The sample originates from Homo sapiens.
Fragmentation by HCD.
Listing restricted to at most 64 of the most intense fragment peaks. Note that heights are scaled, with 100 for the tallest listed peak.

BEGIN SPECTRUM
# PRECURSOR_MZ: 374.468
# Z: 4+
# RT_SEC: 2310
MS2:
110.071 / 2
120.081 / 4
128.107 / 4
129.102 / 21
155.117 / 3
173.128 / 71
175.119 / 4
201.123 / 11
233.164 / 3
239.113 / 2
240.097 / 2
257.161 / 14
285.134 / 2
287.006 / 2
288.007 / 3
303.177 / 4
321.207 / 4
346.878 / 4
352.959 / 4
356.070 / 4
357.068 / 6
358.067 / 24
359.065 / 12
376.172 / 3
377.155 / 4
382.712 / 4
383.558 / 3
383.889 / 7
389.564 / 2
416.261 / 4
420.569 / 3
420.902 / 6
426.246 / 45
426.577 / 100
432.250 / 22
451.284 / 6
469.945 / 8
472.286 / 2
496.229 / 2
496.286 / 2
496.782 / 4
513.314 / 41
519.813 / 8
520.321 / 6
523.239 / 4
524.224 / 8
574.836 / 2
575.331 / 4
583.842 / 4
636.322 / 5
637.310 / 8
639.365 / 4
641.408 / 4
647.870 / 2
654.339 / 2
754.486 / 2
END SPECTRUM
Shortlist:
* SIQQHFLKPLQR - confident
Formula: C68H111N21O17; Monoisotopic mass: 1493.8467 Da; Explained intensity: 42%; Source protein: Proto-oncogene vav (VAV1, P15498); Position in protein: 215-226
Fragment matches: {"imm(H)": 110.071, "imm(F)": 120.081, "a2+": 173.128, "y1+": 175.119, "b2+": 201.123, "y4++": 257.161, "HF internal": 285.134, "y2+": 303.177, "y5++": 321.207, "y8+++": 346.878, "y9+++": 389.564, "y3+": 416.261, "y10+++": 432.250, "y7++": 451.284, "y11+++": 469.945, "y4-NH3+": 496.286, "y4+": 513.314, "y8++": 519.813, "y9-NH3++": 575.331, "y9++": 583.842, "y5+": 641.408, "y10++": 647.870, "y6+": 754.486}